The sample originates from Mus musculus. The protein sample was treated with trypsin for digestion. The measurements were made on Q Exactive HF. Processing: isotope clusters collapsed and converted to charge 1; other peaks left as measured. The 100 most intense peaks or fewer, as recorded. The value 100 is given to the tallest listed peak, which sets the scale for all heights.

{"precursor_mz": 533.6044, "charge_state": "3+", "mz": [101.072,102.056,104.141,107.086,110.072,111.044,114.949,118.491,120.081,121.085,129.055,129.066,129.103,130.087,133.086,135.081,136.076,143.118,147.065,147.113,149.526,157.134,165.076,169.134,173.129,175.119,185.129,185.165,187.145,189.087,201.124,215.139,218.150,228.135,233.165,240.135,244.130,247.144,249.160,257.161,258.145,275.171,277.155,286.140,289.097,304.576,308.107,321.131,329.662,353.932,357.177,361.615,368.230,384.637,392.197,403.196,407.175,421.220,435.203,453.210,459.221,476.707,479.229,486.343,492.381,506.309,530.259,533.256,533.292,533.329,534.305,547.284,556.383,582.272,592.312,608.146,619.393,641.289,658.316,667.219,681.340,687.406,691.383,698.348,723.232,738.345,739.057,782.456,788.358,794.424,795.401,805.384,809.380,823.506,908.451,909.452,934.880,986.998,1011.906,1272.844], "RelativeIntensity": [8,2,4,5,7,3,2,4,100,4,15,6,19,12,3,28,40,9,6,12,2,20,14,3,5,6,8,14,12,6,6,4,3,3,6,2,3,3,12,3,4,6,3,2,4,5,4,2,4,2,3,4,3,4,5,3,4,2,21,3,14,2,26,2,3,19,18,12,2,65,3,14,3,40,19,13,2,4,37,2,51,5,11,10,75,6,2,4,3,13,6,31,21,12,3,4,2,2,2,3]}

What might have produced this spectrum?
{"KGDSAAQFLVFC(cam)QK": "almost certain"}

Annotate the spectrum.
Q immonium at 101.072; F immonium at 120.081; F immonium iso1 at 121.085; y1-H2O at 129.103; y1-NH3 at 130.087; y1 at 147.113; y2-H2O at 257.161; y2-NH3 at 258.145; y2 at 275.171; b7^2 at 329.662; b8^2 at 403.196; int. VFC(cam) at 407.175; y3 at 435.203; b5 at 459.221; b6 at 530.259; y4 at 582.272; b7-NH3 at 641.289; b7 at 658.316; y5 at 681.340; y12-H2O^2 at 698.348; b8-NH3 at 788.358; y6 at 794.424; b8 at 805.384

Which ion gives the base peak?
m/z 120.081 is F immonium: the immonium ion of phenylalanine.

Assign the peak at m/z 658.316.
m/z 658.316 corresponds to b7, i.e. the first 7 residues (KGDSAAQ), charge 1+.

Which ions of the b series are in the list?
b5, b6, b7 and b8.